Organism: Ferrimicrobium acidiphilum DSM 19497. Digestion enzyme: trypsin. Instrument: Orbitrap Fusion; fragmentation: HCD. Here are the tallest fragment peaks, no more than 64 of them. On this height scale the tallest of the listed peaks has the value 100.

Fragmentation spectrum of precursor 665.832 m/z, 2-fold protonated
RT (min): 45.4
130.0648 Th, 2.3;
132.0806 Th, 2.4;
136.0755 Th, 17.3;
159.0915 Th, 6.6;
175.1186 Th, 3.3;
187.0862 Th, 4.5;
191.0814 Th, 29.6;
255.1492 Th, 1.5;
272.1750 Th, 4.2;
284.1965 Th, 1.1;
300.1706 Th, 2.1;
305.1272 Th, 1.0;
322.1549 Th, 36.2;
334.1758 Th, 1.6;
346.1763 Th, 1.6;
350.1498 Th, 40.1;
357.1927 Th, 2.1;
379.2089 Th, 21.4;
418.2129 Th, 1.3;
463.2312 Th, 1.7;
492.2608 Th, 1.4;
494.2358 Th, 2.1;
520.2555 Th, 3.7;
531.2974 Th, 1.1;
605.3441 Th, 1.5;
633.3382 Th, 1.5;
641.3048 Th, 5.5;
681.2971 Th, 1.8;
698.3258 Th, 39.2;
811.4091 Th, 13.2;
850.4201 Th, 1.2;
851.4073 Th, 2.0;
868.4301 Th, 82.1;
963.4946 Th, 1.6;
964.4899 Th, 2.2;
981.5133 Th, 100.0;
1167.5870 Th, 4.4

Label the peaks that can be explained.
y1 = 175.1186, y3 = 379.2089, y4 = 494.2358, y5 = 641.3048, y6 = 698.3258, y7 = 811.4091, y8 = 868.4301, y9 = 981.5133, y10 = 1167.5870, b2 = 350.1498, b3 = 463.2312, b4 = 520.2555, b5 = 633.3382, y6-NH3 = 681.2971, y8-H2O = 850.4201, y8-NH3 = 851.4073, y9-NH3 = 964.4899, a2 = 322.1549, a4 = 492.2608, a5 = 605.3441, int WL-CO = 272.1750, int LGL = 284.1965, int WL = 300.1706, int WLG = 357.1927, imm. Y = 136.0755, imm. W = 159.0915

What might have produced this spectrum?
YWLGLGFDGFR - 99%

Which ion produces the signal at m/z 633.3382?
Identity of m/z 633.3382: b5 - the first 5 residues (YWLGL), charge 1+.

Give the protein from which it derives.
maltose alpha-D-glucosyltransferase (treS, A0A0D8FYM6), residues 200 to 210.